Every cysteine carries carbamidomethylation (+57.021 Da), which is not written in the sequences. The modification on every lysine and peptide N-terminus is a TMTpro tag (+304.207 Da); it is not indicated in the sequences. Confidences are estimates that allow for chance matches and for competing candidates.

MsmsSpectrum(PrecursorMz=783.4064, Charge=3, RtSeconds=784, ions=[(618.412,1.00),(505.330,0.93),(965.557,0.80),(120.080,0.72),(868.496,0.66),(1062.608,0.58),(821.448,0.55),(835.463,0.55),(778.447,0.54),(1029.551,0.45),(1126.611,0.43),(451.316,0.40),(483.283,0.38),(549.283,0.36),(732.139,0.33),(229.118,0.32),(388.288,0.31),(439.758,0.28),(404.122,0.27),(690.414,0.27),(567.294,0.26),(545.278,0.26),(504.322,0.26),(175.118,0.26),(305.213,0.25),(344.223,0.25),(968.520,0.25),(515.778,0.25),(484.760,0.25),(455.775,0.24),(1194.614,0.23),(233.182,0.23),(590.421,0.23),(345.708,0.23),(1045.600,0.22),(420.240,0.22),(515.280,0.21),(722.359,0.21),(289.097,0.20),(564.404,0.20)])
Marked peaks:
175.12 y1 +R
722.36 y5
1029.55 y8 +PPL
515.28 y8^2
1126.61 y9 +P
505.33 b2 +SL
618.41 b3 +L
778.45 b4 +C
835.46 b5 +G
545.28 y4-64
868.50 y7-64
965.56 y8-64
483.28 y8-64^2
1062.61 y9-64
590.42 a3
289.10 internal CGA
404.12 internal CGAD
305.21 cleaved tag
515.78 y8^2+i
Putative IDs:
* SLLCGADSNPPPLLTWM(ox)R (fairly high)
Calculated monoisotopic mass: 2347.1989 Da
Matched intensity: 57%
Backbone bonds with an ion: 8 of 17
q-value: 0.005
Observed mass: 2347.197 Da
Specificity: one end was not made by the enzyme
Stretches of unproven order: S1-L2, A6-N9, P11-L13, L14-M17

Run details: The biological source of the sample is Homo sapiens. Conditions of this sample: run type: fraction series; material: spinal cord tissue; extract: high-pH reversed-phase peptide fraction; fraction: 28. Protein digestion was performed with trypsin. Which instrument and fragmentation? Orbitrap Astral and HCD.